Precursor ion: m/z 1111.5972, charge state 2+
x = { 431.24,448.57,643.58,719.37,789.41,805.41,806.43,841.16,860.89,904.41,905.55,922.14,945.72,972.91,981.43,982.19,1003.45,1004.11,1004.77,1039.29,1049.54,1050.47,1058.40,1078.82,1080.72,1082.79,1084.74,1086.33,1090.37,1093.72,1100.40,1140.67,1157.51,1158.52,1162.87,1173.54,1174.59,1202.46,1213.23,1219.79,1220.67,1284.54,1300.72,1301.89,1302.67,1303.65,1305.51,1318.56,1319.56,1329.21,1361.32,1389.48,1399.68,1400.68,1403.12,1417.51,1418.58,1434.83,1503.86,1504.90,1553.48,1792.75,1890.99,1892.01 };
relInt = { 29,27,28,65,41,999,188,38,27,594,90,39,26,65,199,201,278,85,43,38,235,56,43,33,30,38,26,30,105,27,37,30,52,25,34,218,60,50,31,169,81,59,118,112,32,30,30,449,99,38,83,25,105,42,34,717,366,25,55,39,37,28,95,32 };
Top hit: FIPDFVTTQGIVVPNYVANK
Match probability: 99%
Alternative assignments: none found
Calculated mass: 2221.1783 Da
Mass error: +0.7 ppm
Intensity explained: 76%
Backbone bonds with an ion: 8 of 19
Precursor neutral mass: 2221.180 Da
Residues the ladder does not order: F1-I2, P3-V6, T7-Q9, G10-I11, P14-Y16, A18-K20
Ions assigned:
431.24,y4
805.41,y7
904.41,y8
1003.45,y9
1173.54,y11
1503.86,y14
981.43,y18++
719.37,b6
1049.54,b9
1219.79,b11
1318.56,b12
1417.51,b13
1890.99,b17
1284.54,y12-NH3
1202.46,b11-NH3
1300.72,b12-H2O
1399.68,b13-H2O
806.43,y7 isotope
905.55,y8 isotope
1050.47,b9 isotope
1174.59,y11 isotope
1220.67,b11 isotope
1319.56,b12 isotope
1418.58,b13 isotope
1504.90,y14 isotope
1892.01,b17 isotope

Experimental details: Organisms in this study: Bathymodiolus thermophilus and Bathymodiolus azoricus. Digested with trypsin. Fragment masses are of low resolution, good to about 0.5 m/z.